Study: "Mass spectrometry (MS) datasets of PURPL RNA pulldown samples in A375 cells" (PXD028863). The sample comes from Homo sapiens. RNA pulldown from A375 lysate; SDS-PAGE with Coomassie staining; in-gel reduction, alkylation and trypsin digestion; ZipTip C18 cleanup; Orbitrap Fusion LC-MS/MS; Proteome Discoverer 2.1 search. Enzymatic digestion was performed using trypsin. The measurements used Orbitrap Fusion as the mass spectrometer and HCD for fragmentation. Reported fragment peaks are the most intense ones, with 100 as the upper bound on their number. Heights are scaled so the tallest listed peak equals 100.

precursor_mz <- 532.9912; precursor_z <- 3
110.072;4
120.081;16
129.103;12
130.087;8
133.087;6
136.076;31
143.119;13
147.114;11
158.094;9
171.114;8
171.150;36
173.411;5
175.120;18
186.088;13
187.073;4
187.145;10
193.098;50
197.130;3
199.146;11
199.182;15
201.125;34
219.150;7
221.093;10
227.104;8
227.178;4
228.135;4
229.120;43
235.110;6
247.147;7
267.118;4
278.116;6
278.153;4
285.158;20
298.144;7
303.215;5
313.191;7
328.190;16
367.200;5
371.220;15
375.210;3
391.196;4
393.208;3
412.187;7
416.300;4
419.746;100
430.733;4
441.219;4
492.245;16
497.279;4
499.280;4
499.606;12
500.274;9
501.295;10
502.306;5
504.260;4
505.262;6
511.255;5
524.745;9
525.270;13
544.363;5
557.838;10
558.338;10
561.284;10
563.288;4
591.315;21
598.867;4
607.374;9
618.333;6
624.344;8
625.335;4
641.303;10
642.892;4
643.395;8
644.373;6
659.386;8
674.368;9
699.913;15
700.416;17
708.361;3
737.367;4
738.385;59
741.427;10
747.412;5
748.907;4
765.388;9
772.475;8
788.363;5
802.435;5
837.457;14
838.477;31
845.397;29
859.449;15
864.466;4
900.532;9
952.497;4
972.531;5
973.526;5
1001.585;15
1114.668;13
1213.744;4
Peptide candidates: {"VVNAVLTQIDQIKR": "99%"}
Modifications: none
Elemental formula: C70H125N21O21
Theoretical neutral mass: 1595.9359 Da
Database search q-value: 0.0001
From protein: Pachytene checkpoint protein 2 homolog (TRIP13, Q15645)
Position in protein: 276-289
Order not shown by the fragments: none
Peak identities: 158.09 y1-NH3 | 171.15 a2 | 175.12 y1 | 199.15 b2 | 303.22 y2 | 313.19 b3 | 367.20 b4-NH3 | 416.30 y3 | 501.30 y8 2+ | 544.36 y4 | 557.84 y9 2+ | 558.34 y9 2+ iso1 | 598.87 y10-NH3 2+ | 607.37 y10 2+ | 642.89 y11 2+ | 659.39 y5 | 699.91 y12 2+ | 700.42 y12 2+ iso1 | 772.48 y6 | 900.53 y7 | 1001.59 y8 | 1114.67 y9 | 1213.74 y10
Probable second peptide in the scan: VPEANILGQIGHGYK [z=3] - 147.11 y1 | 197.13 b2 | 504.26 y4 | 511.26 b5 | 561.28 y5 | 624.34 b6 | 674.37 y6 | 859.45 y8 | 972.53 y9